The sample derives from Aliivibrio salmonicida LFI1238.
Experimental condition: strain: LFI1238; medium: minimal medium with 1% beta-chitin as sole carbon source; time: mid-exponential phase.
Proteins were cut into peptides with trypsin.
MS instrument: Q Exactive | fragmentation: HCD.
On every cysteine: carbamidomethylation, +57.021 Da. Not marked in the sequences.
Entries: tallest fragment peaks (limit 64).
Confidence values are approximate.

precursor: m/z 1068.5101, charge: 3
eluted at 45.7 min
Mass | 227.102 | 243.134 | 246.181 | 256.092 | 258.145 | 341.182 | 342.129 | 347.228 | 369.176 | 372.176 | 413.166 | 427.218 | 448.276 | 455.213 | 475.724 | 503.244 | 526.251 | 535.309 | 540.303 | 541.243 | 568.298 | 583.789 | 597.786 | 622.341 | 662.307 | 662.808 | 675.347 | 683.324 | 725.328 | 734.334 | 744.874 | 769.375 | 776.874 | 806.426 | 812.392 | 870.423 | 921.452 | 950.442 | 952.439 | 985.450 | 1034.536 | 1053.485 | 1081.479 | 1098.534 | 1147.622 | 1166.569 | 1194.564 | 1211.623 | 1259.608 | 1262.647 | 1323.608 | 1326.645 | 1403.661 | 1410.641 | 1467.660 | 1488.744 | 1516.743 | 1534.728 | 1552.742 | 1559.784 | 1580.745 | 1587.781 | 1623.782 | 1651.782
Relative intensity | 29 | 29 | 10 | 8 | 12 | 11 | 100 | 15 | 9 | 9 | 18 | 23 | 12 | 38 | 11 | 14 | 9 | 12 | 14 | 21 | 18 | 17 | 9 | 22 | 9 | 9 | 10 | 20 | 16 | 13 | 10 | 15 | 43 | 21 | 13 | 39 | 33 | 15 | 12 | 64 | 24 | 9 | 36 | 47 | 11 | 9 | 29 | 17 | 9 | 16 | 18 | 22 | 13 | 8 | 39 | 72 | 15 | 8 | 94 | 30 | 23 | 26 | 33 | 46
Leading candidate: LEEFRQM[Oxidation]MIESGIAPEDLLDTM[Oxidation]SSTTVK
Reliability: almost certain
PTMs: oxidation on M7 and oxidation on M22 | Mass error: +0.0 ppm | Bond coverage: 22 of 27 | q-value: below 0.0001 | From protein: DNA-binding protein (VSAL_I2145, B6EIG2) | Position in protein: 61-88 | Protein's organism: Aliivibrio salmonicida
Assigned peaks:
342.129	internal PED
1552.742	y14
1488.744	y14-CH4SO
985.450	y9
1098.534	y10
1651.782	b14
776.874	y14²⁺
870.423	y8
1467.660	b12
455.213	internal PEDL
1081.479	b8
921.452	y9-CH4SO
1623.782	y15
1559.784	y15-CH4SO
227.102	internal PE
243.134	b2
1194.564	b9
1587.781	b14-CH4SO
1034.536	y10-CH4SO
1580.745	b13
622.341	y6
1326.645	y12
806.426	y8-CH4SO
541.243	b8²⁺
683.324	internal PEDLLD
413.166	internal APED
1323.608	b10
568.298	internal PEDLL
1211.623	y11
725.328	b12-H2O²⁺
1262.647	y12-CH4SO
347.228	y3
950.442	b7
1516.743	b13-CH4SO
769.375	y7
734.334	b12²⁺
1403.661	b12-CH4SO
812.392	y15²⁺
448.276	y4
535.309	y5
258.145	internal SGI
1147.622	y11-CH4SO
475.724	b7²⁺
246.181	y2
675.347	b5
744.874	y14-CH4SO²⁺
1053.485	a8
662.808	b10²⁺ isotope
1166.569	a9
597.786	b9²⁺
1259.608	b10-CH4SO
372.176	b3
662.307	b10²⁺
1534.728	y14-H2O
1410.641	b11